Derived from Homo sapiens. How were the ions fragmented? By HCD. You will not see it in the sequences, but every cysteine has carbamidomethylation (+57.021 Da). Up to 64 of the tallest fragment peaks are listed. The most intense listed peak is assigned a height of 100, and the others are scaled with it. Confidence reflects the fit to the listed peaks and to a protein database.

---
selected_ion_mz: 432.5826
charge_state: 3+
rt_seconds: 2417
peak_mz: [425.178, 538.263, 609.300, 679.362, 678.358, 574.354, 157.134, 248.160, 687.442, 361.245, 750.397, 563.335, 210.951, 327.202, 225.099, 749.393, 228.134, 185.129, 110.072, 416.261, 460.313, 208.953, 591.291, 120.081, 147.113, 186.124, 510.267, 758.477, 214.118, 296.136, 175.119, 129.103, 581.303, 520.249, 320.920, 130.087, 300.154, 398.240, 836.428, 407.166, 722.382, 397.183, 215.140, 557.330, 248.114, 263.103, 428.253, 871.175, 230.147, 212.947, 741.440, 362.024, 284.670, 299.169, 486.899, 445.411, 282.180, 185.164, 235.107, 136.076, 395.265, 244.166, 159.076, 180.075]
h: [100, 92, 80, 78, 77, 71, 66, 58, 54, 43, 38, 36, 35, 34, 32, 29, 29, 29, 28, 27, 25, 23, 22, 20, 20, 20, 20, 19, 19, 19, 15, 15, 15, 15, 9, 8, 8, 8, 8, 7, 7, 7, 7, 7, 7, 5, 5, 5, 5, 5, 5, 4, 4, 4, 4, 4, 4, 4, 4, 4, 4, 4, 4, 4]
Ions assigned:
y1	147.113
y2	248.160
y3	361.245
y4	460.313
y5	574.354
y6	687.442
y7	758.477
b2	225.099
b3	296.136
b4	425.178
b5	538.263
b6	609.300
b7	722.382
b8	836.428
y1-H2O	129.103
y1-NH3	130.087
y2-H2O	230.147
y5-NH3	557.330
b4-H2O	407.166
b5-H2O	520.249
b6-H2O	591.291
a4	397.183
a5	510.267
a6	581.303
int. LA-CO	157.134
int. SA	159.076
int. LA	185.129
int. NV-CO	186.124
int. NV	214.118
int. IT	215.140
int. LN	228.134
int. ALN	299.169
int. LNV	327.202
int. ALNV	398.240
int. NVIT	428.253
imm. H	110.072
Ranked matches:
1) HSAELALNVITK, very strong, 99%
Elemental formula: C57H98N16O18; Calculated mass: 1294.7245 Da; Error: +1.1 ppm; Explained intensity: 68%; Cleavages seen: 10 of 11; Source protein: Cyclin-H (CCNH, P51946); Neutral mass: 1294.726 Da